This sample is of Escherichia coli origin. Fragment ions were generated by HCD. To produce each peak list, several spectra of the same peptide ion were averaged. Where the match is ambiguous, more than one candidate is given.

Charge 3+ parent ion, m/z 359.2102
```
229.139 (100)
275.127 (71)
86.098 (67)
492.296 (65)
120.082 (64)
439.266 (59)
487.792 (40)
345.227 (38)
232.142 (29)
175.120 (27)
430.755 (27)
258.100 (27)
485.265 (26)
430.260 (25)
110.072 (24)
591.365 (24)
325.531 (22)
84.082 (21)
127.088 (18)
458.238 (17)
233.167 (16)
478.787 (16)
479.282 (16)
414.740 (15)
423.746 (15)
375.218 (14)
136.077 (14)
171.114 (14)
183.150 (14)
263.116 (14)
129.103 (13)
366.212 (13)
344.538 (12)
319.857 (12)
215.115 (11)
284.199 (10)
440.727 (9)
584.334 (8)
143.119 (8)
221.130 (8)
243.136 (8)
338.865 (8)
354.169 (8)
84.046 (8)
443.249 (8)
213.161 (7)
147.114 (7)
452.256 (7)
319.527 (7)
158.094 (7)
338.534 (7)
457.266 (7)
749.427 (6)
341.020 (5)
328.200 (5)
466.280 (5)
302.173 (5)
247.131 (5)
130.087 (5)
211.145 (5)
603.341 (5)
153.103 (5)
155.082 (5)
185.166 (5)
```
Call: HHPLVFIGR, very high, 99%
Mods: none | Chemical formula: C51H78N16O10 | Theoretical neutral mass: 1074.6087 Da | Residues whose order the peaks leave open: P3-L4
Fragment annotation: 175.120 is y1; 232.142 is y2; 345.227 is y3; 492.296 is y4; 591.365 is y5; 275.127 is b2; 485.265 is b4; 243.136 is b4^2; 584.334 is b5; 158.094 is y1-NH3; 215.115 is y2-NH3; 328.200 is y3-NH3; 354.169 is b3-H2O; 247.131 is a2; 457.266 is a4; 143.119 is internal IG-CO; 171.114 is internal IG; 183.150 is internal PL-CO; 185.166 is internal LV-CO; 211.145 is internal PL; 213.161 is internal LV; 86.098 is immonium L/I; 110.072 is immonium H; 120.082 is immonium F